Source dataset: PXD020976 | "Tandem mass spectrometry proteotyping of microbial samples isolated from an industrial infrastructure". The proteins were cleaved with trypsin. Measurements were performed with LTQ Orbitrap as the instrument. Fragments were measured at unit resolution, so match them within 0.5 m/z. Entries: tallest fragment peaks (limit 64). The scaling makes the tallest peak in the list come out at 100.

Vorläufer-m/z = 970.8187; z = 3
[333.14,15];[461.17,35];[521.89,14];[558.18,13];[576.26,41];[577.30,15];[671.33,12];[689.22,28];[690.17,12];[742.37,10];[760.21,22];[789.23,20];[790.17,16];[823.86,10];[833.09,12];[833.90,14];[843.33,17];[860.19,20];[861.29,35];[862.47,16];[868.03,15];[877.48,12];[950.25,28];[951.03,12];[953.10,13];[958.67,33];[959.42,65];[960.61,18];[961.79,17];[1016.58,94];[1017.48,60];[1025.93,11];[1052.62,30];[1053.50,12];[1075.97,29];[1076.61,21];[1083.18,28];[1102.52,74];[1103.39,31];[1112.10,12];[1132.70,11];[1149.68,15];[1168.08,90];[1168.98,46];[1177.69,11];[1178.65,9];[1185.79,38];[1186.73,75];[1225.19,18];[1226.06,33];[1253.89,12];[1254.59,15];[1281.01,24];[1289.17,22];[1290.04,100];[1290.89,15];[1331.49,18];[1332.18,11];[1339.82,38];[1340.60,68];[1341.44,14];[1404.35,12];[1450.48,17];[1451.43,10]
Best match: YVMQPAVAGNNVYVSAAGGTVTALDGATGR [90%]
Modified residues: none; Precursor mass error: +0.0 ppm; Matched intensity: 43%; Cleavages seen: 11 of 29; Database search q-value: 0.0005; From protein: Outer membrane protein assembly factor BamB (bamB, A0A2P4RJT3)
Marked peaks:
[333.14,15] <y(3)+>;[461.17,35] <y(5)+>;[521.89,14] <?>;[558.18,13] <y(6)-H2O+>;[576.26,41] <y(6)+>;[577.30,15] <y(6)+ isotope>;[671.33,12] <y(7)-H2O+>;[689.22,28] <y(7)+>;[690.17,12] <?>;[742.37,10] <?>;[760.21,22] <y(8)+>;[789.23,20] <b(7)+>;[790.17,16] <?>;[823.86,10] <b(16)-H2O++>;[833.09,12] <b(16)++>;[833.90,14] <y(18)++>;[843.33,17] <b(8)-NH3+ or y(9)-H2O+>;[860.19,20] <?>;[861.29,35] <y(9)+>;[862.47,16] <y(9)+ isotope>;[868.03,15] <?>;[877.48,12] <?>;[950.25,28] <?>;[951.03,12] <?>;[953.10,13] <?>;[958.67,33] <?>;[959.42,65] <?>;[960.61,18] <?>;[961.79,17] <?>;[1016.58,94] <b(21)-H2O++>;[1017.48,60] <?>;[1025.93,11] <y(22)++ or b(21)++>;[1052.62,30] <?>;[1053.50,12] <?>;[1075.97,29] <b(22)++>;[1076.61,21] <?>;[1083.18,28] <?>;[1102.52,74] <?>;[1103.39,31] <?>;[1112.10,12] <?>;[1132.70,11] <?>;[1149.68,15] <?>;[1168.08,90] <b(24)++>;[1168.98,46] <?>;[1177.69,11] <?>;[1178.65,9] <?>;[1185.79,38] <?>;[1186.73,75] <?>;[1225.19,18] <?>;[1226.06,33] <b(25)++>;[1253.89,12] <b(26)++>;[1254.59,15] <?>;[1281.01,24] <?>;[1289.17,22] <?>;[1290.04,100] <b(27)++>;[1290.89,15] <?>;[1331.49,18] <?>;[1332.18,11] <?>;[1339.82,38] <?>;[1340.60,68] <b(28)++>;[1341.44,14] <?>;[1404.35,12] <?>;[1450.48,17] <?>;[1451.43,10] <?>